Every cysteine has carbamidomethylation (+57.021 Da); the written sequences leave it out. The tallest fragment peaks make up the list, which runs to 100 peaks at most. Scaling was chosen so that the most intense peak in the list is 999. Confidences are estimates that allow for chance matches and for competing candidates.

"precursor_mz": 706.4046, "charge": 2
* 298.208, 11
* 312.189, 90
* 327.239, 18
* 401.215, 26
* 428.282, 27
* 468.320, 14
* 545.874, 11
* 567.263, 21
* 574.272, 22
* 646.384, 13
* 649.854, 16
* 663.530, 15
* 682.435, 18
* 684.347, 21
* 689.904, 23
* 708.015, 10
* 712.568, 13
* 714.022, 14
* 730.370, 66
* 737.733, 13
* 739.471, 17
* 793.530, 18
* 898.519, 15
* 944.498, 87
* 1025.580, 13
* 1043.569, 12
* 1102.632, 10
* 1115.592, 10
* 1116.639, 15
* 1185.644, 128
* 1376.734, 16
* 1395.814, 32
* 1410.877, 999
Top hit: LIAAVK(hib)GVFDHR
Reliability: 90%
Formula: C65H106N18O17; Matched intensity: 20%; Protein: Sorting nexin-2 (Snx2, Q9CWK8); Residues: 399-410; Precursor neutral mass: 1410.795 Da
Matched peaks: 298.208 -> b(3), 468.320 -> b(5), 574.272 -> y(4), 649.854 -> y(11)++, 730.370 -> y(6), 739.471 -> b(7), 944.498 -> y(7), 1043.569 -> y(8), 1185.644 -> y(10)

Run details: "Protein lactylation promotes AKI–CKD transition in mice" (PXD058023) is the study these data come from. The sample was taken from Mus musculus. Sample conditions: material: kidney. The protein sample was treated with trypsin for digestion. The instrument was timsTOF Pro. Where isotope peaks gave a fragment's charge, it was converted to its singly charged m/z.